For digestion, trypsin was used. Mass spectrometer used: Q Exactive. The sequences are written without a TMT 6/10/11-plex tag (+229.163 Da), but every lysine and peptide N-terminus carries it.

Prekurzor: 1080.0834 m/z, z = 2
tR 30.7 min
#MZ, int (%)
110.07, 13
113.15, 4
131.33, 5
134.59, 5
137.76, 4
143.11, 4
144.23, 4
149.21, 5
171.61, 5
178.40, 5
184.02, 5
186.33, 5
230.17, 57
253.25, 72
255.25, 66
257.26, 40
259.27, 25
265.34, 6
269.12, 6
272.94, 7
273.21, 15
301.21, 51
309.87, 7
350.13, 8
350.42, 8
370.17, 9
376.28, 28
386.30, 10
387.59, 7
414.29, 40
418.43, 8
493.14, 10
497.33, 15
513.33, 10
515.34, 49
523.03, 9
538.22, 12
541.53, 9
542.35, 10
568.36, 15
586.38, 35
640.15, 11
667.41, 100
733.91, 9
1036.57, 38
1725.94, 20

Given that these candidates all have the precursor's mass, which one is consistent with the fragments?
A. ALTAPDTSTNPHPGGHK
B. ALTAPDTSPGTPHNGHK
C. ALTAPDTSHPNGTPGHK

The answer is C. Count the b and y ions that match: 6 for A, 6 for B and 8 for C.

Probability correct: 99%
Ions assigned: imm H 110.07, whole tag 230.17, internal-PNG 269.12, a1 273.21, b1 301.21, y1 376.28, a2 386.30, b2 414.29, b3-H2O 497.33, y2 513.33, b3 515.34, internal-PDTSH 538.22, b4-H2O 568.36, b4 586.38, y4 667.41, y8 1036.57